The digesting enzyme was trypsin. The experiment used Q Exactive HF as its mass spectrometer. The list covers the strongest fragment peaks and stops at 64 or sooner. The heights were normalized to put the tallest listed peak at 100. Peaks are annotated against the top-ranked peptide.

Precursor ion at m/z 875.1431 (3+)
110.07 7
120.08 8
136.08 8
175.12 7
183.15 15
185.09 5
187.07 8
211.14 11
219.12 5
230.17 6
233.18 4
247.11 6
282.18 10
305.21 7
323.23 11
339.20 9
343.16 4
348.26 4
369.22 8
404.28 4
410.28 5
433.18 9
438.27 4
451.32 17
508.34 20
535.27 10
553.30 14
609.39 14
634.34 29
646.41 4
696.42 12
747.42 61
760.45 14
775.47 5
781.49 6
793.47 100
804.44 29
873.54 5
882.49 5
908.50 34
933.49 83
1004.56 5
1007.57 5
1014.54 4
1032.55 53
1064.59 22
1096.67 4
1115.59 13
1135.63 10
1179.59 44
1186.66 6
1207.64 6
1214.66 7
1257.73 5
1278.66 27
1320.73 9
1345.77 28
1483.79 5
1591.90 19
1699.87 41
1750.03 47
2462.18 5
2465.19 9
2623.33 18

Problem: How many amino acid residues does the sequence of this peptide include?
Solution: 20 amino acid residues.

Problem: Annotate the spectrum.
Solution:
451.32,y1
508.34,y2
609.39,y3
696.42,y4
793.47,y5
908.50,y6
1007.57,y7
1064.59,y8
1135.63,y9
1345.77,y11
535.27,b2
634.34,b3
747.42,b4
804.44,b5
933.49,b6
1032.55,b7
1179.59,b8
1278.66,b9
775.47,y5-H2O
1014.54,b7-H2O
1115.59,b8-CH4SO
1214.66,b9-CH4SO
1004.56,a7
183.15,int(PL-CO)
185.09,int(PS)
187.07,int(GE)
211.14,int(PL)
219.12,int(VM[Oxidation]-CO)
247.11,int(VM[Oxidation])
282.18,int(PLA)
339.20,int(PLAG)
343.16,int(AGVD)
433.18,int(GEVM[Oxidation])
438.27,int(PLAGV)
553.30,int(PLAGVD)
305.21,intact tag

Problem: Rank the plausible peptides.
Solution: [TMTpro]-DDVIGEVM[Oxidation]VPLAGVDPSTGK[TMTpro], secure

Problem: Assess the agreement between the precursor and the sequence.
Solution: That is an error of +0.1 ppm, since the calculated m/z is 875.1430.